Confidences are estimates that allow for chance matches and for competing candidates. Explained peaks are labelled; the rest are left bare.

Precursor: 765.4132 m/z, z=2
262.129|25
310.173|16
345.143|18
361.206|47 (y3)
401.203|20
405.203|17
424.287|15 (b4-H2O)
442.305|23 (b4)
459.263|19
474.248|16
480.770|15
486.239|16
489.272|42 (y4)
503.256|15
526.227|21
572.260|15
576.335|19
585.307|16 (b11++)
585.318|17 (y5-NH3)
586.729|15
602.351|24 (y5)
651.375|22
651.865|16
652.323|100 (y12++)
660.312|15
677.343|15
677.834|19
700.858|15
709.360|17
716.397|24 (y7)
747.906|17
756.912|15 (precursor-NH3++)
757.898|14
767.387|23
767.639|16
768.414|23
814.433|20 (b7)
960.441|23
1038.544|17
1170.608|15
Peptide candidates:
  LLSKEDQGGIQVDK, probability 50%
  none of these, probability 50%

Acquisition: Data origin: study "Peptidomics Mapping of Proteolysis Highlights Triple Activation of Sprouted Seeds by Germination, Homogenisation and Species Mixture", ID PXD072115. Spectra were acquired on timsTOF Pro.